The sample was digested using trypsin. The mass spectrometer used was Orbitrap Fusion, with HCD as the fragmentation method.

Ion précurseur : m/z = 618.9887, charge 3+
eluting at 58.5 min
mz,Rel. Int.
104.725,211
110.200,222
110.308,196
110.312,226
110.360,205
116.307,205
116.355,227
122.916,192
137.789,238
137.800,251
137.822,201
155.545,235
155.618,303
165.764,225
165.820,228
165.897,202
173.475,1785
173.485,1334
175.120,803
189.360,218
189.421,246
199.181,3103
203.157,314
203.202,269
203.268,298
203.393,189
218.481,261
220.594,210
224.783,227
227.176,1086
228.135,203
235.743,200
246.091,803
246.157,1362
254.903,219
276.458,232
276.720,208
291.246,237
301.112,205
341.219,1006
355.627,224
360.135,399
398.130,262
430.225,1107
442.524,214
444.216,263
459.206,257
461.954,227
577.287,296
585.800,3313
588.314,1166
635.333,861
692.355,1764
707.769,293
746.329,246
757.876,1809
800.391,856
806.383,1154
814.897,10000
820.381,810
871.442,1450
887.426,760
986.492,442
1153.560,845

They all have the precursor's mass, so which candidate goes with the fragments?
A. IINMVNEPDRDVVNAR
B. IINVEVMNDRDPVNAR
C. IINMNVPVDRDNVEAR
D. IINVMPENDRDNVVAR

Answer: C (IINMNVPVDRDNVEAR).

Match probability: 0.99
Peak assignments: 175.120 y1, 246.157 y2, 588.314 y5, 430.225 y7(2+), 585.800 y10(2+), 635.333 y11(2+), 692.355 y12(2+), 757.876 y13(2+), 814.897 y14(2+), 871.442 y15(2+), 227.176 b2, 341.219 b3, 1153.560 y10-NH3, 577.287 y10-NH3(2+), 806.383 y14-NH3(2+), 199.181 a2, 228.135 int(IN), 246.091 int(NM), 360.135 int(NMN), 459.206 int(NMNV)